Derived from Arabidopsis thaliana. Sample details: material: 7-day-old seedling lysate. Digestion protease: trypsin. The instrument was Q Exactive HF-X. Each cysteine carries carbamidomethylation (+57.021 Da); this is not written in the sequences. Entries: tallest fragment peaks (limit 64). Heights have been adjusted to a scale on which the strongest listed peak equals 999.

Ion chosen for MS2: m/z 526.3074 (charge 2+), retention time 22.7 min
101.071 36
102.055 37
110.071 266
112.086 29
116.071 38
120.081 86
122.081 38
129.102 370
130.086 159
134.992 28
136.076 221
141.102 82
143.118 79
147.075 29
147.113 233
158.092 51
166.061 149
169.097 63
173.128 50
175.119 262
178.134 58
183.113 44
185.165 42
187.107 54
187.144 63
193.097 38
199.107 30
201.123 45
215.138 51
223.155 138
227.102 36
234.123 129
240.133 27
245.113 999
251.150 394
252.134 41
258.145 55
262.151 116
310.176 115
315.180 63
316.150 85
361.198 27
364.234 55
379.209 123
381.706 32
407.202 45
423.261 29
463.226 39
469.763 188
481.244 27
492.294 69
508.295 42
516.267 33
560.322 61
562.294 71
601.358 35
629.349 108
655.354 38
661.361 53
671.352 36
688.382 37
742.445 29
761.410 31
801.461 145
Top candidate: LHLQHLYK
Chance of being right: 99%
Modified residues: none
Chemical formula: C50H78N14O11
Calculated monoisotopic mass: 1050.5974 Da
Precursor mass error: +2.7 ppm
Intensity explained: 46%
Bond coverage: 7 of 7
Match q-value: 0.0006
Measured neutral mass: 1050.600 Da
Order not fixed by the main ion series: none
Peaks accounted for: y1+ +K (147.113); y2+ +Y (310.176); y3+ +L (423.261); y4+ +H (560.322); y5+ +Q (688.382); y6+ +L (801.461); y7++ +H (469.763); b2+ +LH (251.150); b3+ +L (364.234); b4+ +Q (492.294); b5+ +H (629.349); b5++ (315.180); y1-H2O+ (129.102); y1-NH3+ (130.086); y5-NH3+ (671.352); a2+ (223.155); a5+ (601.358); internal HLQ (379.209); internal HLQH (516.267); imm(Q) (101.071); imm(H) (110.071); imm(Y) (136.076)